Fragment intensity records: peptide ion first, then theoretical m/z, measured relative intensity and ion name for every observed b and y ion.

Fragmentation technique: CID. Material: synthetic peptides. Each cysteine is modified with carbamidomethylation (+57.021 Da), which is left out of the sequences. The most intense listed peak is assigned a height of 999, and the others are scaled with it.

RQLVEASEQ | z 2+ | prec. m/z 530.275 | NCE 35
276.119 ... 80 y2
285.167 ... 30 b2
349.203 ... 20 b6 2+
363.151 ... 170 y3
392.719 ... 20 b7 2+
398.251 ... 90 b3
434.188 ... 220 y4
457.241 ... 130 b8 2+
497.319 ... 470 b4
563.231 ... 300 y5
626.362 ... 350 b5
662.299 ... 60 y6
697.399 ... 500 b6
775.383 ... 20 y7
784.431 ... 370 b7
913.474 ... 999 b8

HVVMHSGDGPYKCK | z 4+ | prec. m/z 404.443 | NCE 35
147.113 ... 10 y1
237.135 ... 100 b2
288.466 ... 80 b8 3+
289.806 ... 20 y7 3+
302.655 ... 120 b5 2+
307.143 ... 60 y2
336.203 ... 60 b3
337.824 ... 10 y9 3+
339.824 ... 20 b10 3+
346.171 ... 50 b6 2+
348.181 ... 40 y5 2+
374.682 ... 30 b7 2+
376.692 ... 999 y6 2+
383.510 ... 80 y10 3+
394.178 ... 10 b11 3+
427.190 ... 30 y11 3+
432.195 ... 450 b8 2+
434.205 ... 20 y7 2+
435.238 ... 70 y3
460.706 ... 200 b9 2+
462.716 ... 60 y8 2+
467.243 ... 130 b4
490.220 ... 110 b13 3+
493.236 ... 80 y13 3+
506.232 ... 400 y9 2+
509.232 ... 20 b10 2+
574.761 ... 60 y10 2+
590.764 ... 10 b11 2+
598.302 ... 60 y4
604.302 ... 10 b5
640.282 ... 30 y11 2+
752.376 ... 10 y6

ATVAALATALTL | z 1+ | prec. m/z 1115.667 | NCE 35
527.319 ... 10 b6
598.356 ... 50 b7
699.404 ... 60 b8
770.441 ... 230 b9
883.525 ... 579 b10
984.572 ... 999 b11

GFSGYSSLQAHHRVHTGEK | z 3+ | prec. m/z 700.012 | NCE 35
205.097 ... 20 b2
292.129 ... 20 b3
349.151 ... 10 b4
434.225 ... 20 y4
482.260 ... 60 y8 2+
512.214 ... 30 b5
550.789 ... 50 y9 2+
571.283 ... 20 y5
586.308 ... 50 y10 2+
599.246 ... 20 b6
636.791 ... 30 b12 2+
650.337 ... 80 y11 2+
670.352 ... 40 y6
714.842 ... 20 b13 2+
750.395 ... 190 y13 2+
793.911 ... 669 y14 2+
875.443 ... 100 y15 2+
883.430 ... 30 b16 2+
903.953 ... 549 y16 2+
927.421 ... 10 b9
947.469 ... 999 y17 2+
963.512 ... 30 y8
976.462 ... 80 b18 2+
1135.517 ... 20 b11

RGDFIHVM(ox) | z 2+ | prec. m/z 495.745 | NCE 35
166.053 ... 90 y1
265.122 ... 190 y2
329.157 ... 80 b3
363.688 ... 999 b6 2+
402.181 ... 110 y3
413.222 ... 340 b7 2+
476.225 ... 30 b4
589.309 ... 250 b5
662.333 ... 50 y5
726.368 ... 400 b6
825.437 ... 80 b7

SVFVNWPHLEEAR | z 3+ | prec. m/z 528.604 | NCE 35
187.108 ... 50 b2
334.176 ... 20 b3
426.222 ... 60 y7 2+
433.245 ... 20 b4
484.243 ... 10 b8 2+
504.241 ... 20 y4
519.262 ... 120 y8 2+
547.287 ... 20 b5
576.283 ... 110 y9 2+
625.817 ... 110 y10 2+
699.352 ... 999 y11 2+
733.367 ... 10 b6

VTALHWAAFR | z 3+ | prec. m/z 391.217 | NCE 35
201.123 ... 90 b2
325.674 ... 20 y5 2+
385.245 ... 110 b4
450.746 ... 60 y7 2+
464.262 ... 20 y4
486.264 ... 999 y8 2+
536.788 ... 500 y9 2+
650.341 ... 10 y5

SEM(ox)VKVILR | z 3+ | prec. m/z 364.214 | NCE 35
175.119 ... 110 y1
201.147 ... 80 y3 2+
217.082 ... 160 b2
250.681 ... 110 y4 2+
288.203 ... 270 y2
296.144 ... 50 b5 2+
314.729 ... 110 y5 2+
345.678 ... 440 b6 2+
401.287 ... 300 y3
402.220 ... 90 b7 2+
437.781 ... 999 y7 2+
458.762 ... 40 b8 2+
463.186 ... 70 b4
500.355 ... 290 y4
502.302 ... 290 y8 2+
591.281 ... 40 b5
628.450 ... 40 y5
690.349 ... 50 b6